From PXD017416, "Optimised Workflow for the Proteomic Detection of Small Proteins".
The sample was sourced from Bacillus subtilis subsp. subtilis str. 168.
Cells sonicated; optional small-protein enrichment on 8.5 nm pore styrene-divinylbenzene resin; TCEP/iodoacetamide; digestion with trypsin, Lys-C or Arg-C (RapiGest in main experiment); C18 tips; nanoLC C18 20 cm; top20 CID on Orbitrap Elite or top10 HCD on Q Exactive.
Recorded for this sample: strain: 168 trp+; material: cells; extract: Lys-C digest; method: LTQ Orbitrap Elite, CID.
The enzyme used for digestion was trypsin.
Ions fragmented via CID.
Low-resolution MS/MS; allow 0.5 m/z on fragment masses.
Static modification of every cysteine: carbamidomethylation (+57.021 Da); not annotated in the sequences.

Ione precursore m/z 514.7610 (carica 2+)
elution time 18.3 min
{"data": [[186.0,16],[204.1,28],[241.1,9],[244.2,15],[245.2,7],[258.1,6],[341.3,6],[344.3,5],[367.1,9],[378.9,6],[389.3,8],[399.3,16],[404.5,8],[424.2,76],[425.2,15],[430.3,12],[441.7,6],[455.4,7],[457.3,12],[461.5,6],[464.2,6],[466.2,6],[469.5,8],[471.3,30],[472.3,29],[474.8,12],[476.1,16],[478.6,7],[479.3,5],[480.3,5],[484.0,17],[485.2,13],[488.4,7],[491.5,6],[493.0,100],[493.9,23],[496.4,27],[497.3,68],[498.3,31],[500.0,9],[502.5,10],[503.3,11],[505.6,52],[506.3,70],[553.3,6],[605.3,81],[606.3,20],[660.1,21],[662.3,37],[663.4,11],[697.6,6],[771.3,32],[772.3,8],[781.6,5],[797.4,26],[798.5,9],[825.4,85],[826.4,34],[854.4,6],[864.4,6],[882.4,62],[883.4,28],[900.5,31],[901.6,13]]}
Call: TRAFEGYGK
Certainty: 0.99
Runners-up: nothing close
PTMs: none
Precursor error: -1.2 ppm
Matched intensity: 49%
Source protein: Cysteine--tRNA ligase (cysS, Q06752)
Protein's organism: Bacillus subtilis
Measured neutral mass: 1027.507 Da
Residues the ladder does not order: A3-F4
Matched peaks:
mz,ion
186.0,y2-H2O
204.1,y2
241.1,b2-NH3
258.1,b2
367.1,y3
424.2,y4
425.2,y4 isotope
464.2,y8²⁺
476.1,b4
505.6,p-H2O²⁺
553.3,y5
605.3,b5
606.3,b5 isotope
662.3,b6
663.4,b6 isotope
771.3,y7
772.3,y7 isotope
797.4,a7
825.4,b7
826.4,b7 isotope
854.4,a8
864.4,b8-H2O
882.4,b8
883.4,b8 isotope